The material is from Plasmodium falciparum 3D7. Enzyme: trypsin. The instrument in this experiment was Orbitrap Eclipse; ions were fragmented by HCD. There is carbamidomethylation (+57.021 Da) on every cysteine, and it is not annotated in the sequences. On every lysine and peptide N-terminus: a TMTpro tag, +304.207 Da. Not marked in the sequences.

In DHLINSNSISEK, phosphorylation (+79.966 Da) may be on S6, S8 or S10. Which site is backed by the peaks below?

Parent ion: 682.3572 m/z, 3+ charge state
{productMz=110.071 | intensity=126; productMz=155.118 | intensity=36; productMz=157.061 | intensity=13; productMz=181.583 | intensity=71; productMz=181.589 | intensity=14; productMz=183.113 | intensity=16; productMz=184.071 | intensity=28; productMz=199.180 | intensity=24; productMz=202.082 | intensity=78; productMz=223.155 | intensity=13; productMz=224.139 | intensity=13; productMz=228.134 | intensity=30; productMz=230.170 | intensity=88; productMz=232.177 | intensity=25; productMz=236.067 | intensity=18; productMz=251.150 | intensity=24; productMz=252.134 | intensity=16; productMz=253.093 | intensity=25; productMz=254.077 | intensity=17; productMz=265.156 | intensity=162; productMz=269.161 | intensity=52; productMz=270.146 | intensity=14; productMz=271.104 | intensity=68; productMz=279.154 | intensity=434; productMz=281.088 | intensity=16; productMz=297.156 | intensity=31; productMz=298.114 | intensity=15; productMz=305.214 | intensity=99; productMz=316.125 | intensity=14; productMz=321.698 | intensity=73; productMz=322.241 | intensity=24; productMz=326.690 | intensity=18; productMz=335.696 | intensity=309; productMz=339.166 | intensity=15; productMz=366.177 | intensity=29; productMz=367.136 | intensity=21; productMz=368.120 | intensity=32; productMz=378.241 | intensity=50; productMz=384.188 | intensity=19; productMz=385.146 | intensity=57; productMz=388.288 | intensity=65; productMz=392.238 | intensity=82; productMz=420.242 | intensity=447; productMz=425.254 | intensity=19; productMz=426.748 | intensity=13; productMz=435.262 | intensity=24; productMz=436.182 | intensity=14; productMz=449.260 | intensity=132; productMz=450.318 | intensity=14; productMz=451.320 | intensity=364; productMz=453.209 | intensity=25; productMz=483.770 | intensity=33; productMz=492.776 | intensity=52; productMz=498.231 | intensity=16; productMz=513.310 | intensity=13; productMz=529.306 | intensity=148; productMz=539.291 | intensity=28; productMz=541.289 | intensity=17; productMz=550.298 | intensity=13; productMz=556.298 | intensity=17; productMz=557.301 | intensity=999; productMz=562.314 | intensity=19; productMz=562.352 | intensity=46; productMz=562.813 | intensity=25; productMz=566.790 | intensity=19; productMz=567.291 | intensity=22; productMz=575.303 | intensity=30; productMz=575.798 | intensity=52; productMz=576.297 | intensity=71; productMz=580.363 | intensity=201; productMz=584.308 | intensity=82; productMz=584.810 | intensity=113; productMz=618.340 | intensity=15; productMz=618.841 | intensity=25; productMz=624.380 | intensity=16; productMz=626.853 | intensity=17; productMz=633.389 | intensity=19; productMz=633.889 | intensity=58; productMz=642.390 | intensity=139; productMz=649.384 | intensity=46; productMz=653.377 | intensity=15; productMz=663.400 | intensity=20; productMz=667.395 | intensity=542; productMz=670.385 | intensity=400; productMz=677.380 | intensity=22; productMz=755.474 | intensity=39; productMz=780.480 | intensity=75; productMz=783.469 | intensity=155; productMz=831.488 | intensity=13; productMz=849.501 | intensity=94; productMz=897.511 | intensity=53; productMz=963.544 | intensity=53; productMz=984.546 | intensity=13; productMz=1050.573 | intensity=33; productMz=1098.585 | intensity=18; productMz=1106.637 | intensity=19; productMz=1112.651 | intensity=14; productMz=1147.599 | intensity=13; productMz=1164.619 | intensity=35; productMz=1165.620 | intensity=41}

It is on S8, making the peptide DHLINSNS[Phospho]ISEK. b6++ at 492.776, b6 at 984.546 and b7 at 1098.585 can be explained by S8 but not by S6. A fit to y3 at 667.395 and y4 at 780.480 is obtained with S8 and not with S10.

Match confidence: 99%
Peak annotations:
| m/z | ion |
|---|---|
| 110.071 | imm H |
| 184.071 | NS-H2O internal |
| 202.082 | NS internal |
| 223.155 | HL-CO internal |
| 228.134 | IN internal |
| 251.150 | HL internal |
| 253.093 | S[Phospho]I-CO internal |
| 270.146 | b2-H2O++ |
| 279.154 | b2++ |
| 281.088 | S[Phospho]I internal |
| 298.114 | NSN-H2O internal |
| 305.214 | tag ion |
| 316.125 | NSN internal |
| 326.690 | b3-H2O++ |
| 335.696 | b3++ |
| 368.120 | S[Phospho]IS internal |
| 392.238 | b4++ |
| 420.242 | b1 |
| 425.254 | y5-H3PO4++ |
| 449.260 | b5++ |
| 451.320 | y1 |
| 483.770 | b6-H2O++ |
| 492.776 | b6++ |
| 529.306 | a2 |
| 539.291 | b2-H2O |
| 541.289 | b7-NH3++ |
| 557.301 | b2 |
| 562.352 | y2-H2O |
| 580.363 | y2 |
| 584.308 | b8-H3PO4++ |
| 584.810 | b8-H3PO4++ 13C |
| 642.390 | a3 |
| 649.384 | y3-H2O |
| 667.395 | y3 |
| 670.385 | b3 |
| 755.474 | a4 |
| 780.480 | y4 |
| 783.469 | b4 |
| 849.501 | y5-H3PO4 |
| 897.511 | b5 |
| 963.544 | y6-H3PO4 |
| 984.546 | b6 |
| 1050.573 | y7-H3PO4 |
| 1098.585 | b7 |
| 1164.619 | y8-H3PO4 |
| 1165.620 | y8-H3PO4 13C |